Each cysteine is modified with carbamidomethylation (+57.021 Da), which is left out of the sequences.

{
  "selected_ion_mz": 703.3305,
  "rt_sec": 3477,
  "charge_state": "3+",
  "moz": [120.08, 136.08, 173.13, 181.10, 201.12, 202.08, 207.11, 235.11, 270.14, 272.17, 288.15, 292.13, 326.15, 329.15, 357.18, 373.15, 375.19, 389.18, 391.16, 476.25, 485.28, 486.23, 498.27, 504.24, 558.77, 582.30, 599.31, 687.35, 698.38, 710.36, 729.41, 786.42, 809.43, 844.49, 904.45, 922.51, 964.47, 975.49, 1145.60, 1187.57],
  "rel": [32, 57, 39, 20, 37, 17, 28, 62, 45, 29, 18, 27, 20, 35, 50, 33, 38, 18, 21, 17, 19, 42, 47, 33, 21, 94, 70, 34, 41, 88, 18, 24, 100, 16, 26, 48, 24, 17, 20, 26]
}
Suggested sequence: YQPLASTASDNDFVTPEPR (prob. 90%)
Precursor error: -7.7 ppm
Share of listed intensity explained: 22%
Cleavages seen: 6 of 18
Taxon: Homo sapiens
Measured neutral mass: 2106.970 Da
Stretches of unproven order: Y1-Q2, L4-F13, P16-E17, P18-R19
Peak assignments:
272.17  y2
498.27  y4
599.31  y5
698.38  y6
292.13  b2
389.18  b3
120.08  imm F
136.08  imm Y

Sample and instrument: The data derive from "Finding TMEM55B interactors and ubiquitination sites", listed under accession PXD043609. The biological source of the sample is Homo sapiens. The sample: strain: U2OS; material: cells; genotype: overexpression of TMEM55B-GFP; extract: GFP immunoprecipitation, gel bands. The protein sample was treated with trypsin for digestion. Run on Orbitrap Fusion Lumos, fragmented with HCD.